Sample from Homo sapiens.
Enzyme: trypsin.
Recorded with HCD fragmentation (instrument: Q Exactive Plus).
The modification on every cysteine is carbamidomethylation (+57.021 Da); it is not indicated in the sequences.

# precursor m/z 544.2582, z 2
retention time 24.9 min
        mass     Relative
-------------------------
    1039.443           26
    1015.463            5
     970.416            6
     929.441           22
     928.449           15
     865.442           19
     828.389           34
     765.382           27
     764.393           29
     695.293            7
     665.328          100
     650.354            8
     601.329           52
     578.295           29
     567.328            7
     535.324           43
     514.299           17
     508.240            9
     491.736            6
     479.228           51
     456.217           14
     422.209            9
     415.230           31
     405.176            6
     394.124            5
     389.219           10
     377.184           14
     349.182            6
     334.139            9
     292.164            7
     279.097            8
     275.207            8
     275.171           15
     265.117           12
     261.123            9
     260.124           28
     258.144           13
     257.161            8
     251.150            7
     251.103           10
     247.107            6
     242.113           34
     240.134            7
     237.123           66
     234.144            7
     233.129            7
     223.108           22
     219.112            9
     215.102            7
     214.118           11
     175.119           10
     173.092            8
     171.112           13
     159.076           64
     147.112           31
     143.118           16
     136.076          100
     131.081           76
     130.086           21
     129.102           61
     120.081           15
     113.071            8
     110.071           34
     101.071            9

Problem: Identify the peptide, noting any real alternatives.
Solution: SATYSVGM(ox)QK, 0.99

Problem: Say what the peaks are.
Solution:
136.076 imm Y
665.328 y6
131.081 a2
237.123 internal TY-28
159.076 b2
129.102 y1-18
601.329 y6-64
479.228 y4
242.113 b3-18
828.389 y7
147.112 y1
415.230 y4-64
578.295 y5
764.393 y7-64
260.124 b3
223.108 internal YS-28
929.441 y8
130.086 y1-17
865.442 y8-64
514.299 y5-64
275.171 y2
456.217 y8-18^2+
258.144 y2-17
265.117 internal TY
251.103 internal YS
101.071 imm Q
422.209 y3
257.161 y2-18
173.092 internal AT
405.176 b4-18
491.736 y9-18^2+
247.107 internal TY-18

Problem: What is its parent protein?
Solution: Putative rhophilin-2-like protein RHPN2P1 (RHPN2P1, A8MT19), residues 501 to 510; it is shared, with other genes numbering 1.

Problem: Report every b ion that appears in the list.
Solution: b2 and b3.